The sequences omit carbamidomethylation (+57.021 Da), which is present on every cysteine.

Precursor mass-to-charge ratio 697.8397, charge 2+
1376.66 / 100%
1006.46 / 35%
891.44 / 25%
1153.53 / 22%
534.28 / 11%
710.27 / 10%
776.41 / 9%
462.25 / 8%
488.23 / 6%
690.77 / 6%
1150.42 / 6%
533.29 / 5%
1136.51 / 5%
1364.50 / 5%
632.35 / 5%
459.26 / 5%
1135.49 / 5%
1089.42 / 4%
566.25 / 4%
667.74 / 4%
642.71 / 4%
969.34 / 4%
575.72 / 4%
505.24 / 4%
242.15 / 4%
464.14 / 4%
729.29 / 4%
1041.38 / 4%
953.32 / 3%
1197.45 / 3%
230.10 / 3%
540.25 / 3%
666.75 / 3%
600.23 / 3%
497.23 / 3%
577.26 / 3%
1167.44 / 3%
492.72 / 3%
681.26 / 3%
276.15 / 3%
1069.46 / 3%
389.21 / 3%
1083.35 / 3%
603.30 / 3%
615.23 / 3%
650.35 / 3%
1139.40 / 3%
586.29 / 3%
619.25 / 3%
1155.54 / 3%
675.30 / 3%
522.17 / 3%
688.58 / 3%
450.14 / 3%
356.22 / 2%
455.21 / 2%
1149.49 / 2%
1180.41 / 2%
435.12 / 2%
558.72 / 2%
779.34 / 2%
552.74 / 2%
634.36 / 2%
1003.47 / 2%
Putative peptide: QLFDDGSVASVEK [99%]
Modifications: none; Molecular formula: C60H95N15O23; Theoretical neutral mass: 1393.6725 Da; Precursor mass error: -5.5 ppm; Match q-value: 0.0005; Protein: Carboxyvinyl-carboxyphosphonate phosphorylmutase (PDIGIT_LOCUS5414, A0A9W4XPB0); Species: Periconia digitata
What each peak is:
1006.46  y10
891.44  y9
1153.53  y11
776.41  y8
462.25  y4
533.29  y5
1136.51  y11-NH3
632.35  y6
1135.49  y11-H2O
242.15  b2
577.26  y11^2+
276.15  y2
389.21  b3

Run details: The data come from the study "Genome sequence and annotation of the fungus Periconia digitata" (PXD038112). Source species: Periconia digitata. Proteomic data were generated to support genome annotation of the fungus Periconia digitata, grown in several liquid media. Mycelium proteins were extracted sequentially with different buffers and analysed by LC-MS/MS. Sample details: strain: Y3 (CNCM I-4278); material: mycelium. Protein digestion was performed with trypsin. Mass spectrometer: timsTOF Pro.